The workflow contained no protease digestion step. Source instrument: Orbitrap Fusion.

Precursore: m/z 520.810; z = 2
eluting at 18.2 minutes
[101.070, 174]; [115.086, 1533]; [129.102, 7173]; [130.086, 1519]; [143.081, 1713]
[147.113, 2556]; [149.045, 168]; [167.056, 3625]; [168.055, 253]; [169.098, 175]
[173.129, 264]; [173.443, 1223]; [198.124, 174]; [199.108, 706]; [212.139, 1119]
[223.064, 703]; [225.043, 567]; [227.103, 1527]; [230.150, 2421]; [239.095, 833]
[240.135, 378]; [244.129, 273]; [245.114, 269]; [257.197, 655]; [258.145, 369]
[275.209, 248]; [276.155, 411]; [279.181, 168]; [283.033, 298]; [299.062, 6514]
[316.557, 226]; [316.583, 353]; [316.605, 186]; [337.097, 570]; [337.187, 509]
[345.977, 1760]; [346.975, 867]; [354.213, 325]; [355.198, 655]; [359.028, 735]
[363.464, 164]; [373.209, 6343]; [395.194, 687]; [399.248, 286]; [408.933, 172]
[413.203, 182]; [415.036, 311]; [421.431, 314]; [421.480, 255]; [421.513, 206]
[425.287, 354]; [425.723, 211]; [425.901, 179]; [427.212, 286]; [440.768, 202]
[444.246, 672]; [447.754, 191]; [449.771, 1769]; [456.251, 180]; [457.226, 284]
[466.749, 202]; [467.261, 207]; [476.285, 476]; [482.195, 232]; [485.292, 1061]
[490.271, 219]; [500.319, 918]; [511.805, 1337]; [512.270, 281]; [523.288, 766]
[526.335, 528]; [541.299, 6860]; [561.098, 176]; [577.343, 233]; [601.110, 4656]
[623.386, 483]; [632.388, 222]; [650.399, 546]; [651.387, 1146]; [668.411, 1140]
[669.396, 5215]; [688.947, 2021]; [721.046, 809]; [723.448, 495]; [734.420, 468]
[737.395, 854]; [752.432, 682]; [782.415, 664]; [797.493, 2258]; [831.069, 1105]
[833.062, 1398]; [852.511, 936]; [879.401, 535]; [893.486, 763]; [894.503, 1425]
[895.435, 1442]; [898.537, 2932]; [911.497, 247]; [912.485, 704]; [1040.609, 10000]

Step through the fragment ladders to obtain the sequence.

The precursor's neutral mass is 1039.605 Da, given m/z 520.810 and charge 2+.

y-ion ladder, read starting at the C-terminus, from H2O plus a proton (19.018):
y1 147.113: +128.095 = K
y2 276.155: +129.042 = E
y3 373.209: +97.054 = P
y4 444.246: +71.037 = A
y5 541.299: +97.053 = P
y6 669.396: +128.097 = K
y7 797.493: +128.097 = K
y8 898.537: +101.044 = T
Step from the final y ion to the whole peptide (MH+): 142.08 = a gap consistent with A + A

Series: b; read from: N-terminus; start: a proton (1.007):
b2 143.081: +142.074 = a gap consistent with A + A
b3 244.129: +101.048 = T
b5 500.319: +256.190 = a gap consistent with K + K
b7 668.411: +168.092 = a gap that fits A + P (order open)
b9 894.503: +226.092 = a gap that fits E + P (order open)
How far from the last b ion to MH+ minus water? 128.10 = K

These singly charged ions give only part of the sequence: (142.074 Da)TKKPAPEK.

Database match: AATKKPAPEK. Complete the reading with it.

AA weighs 142.074, for the gap of 142.074.
Total: 1039.603 Da calculated, 1039.605 Da from the precursor.

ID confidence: near certain
Fragment matches: 147.113 = y1, 276.155 = y2, 373.209 = y3, 444.246 = y4, 541.299 = y5, 669.396 = y6, 797.493 = y7, 399.248 = y7²⁺, 898.537 = y8, 449.771 = y8²⁺, 485.292 = y9²⁺, 143.081 = b2, 244.129 = b3, 500.319 = b5, 668.411 = b7, 894.503 = b9, 447.754 = b9²⁺, 129.102 = y1-H2O, 130.086 = y1-NH3, 258.145 = y2-H2O, 523.288 = y5-H2O, 440.768 = y8-H2O²⁺, 476.285 = y9-H2O²⁺, 354.213 = b4-H2O, 355.198 = b4-NH3, 650.399 = b7-H2O, 651.387 = b7-NH3, 115.086 = a2, 511.805 = prec-H2O²⁺, 1040.609 = prec, 395.194 = int. PAPE, 425.287 = int. KKPA